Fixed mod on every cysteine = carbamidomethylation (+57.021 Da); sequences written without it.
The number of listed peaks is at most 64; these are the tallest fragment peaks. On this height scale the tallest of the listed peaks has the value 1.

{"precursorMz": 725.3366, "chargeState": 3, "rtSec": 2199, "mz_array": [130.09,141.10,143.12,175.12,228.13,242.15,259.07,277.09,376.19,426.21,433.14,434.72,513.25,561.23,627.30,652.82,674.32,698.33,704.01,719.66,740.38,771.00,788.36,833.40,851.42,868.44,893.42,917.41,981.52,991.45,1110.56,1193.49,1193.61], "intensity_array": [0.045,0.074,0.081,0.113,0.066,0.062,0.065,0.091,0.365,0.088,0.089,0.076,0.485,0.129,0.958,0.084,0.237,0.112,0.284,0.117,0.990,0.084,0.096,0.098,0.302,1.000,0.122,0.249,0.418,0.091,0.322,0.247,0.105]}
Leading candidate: KMEGDLNEM[Oxidation]EIQLNHSNR [secure, 99%]
Modified residues: oxidation on M9 | Calculated mass: 2172.9892 Da | Mass error: -0.6 ppm | Bond coverage: 13 of 17
What each peak is: 175.12 y1+ | 376.19 y3+ | 513.25 y4+ | 627.30 y5+ | 740.38 y6+ | 868.44 y7+ | 434.72 y7++ | 981.52 y8+ | 1110.56 y9+ | 893.42 y15++ | 561.23 b5+ | 674.32 b6+ | 788.36 b7+ | 917.41 b8+ | 1193.49 b10+ | 851.42 y7-NH3+ | 426.21 y7-NH3++ | 991.45 b17-H2O++ | 704.01 precursor-CH4SO+++ | 719.66 precursor-NH3+++ | 228.13 int. LN | 242.15 int. IQ | 259.07 int. EM[Oxidation]-H2O | 277.09 int. EM[Oxidation] | 433.14 int. MEGD

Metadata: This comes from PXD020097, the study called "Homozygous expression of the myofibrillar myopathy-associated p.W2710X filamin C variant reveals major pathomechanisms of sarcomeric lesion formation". Taxon: Mus musculus. The sample was digested using trypsin. Instrument: Q Exactive.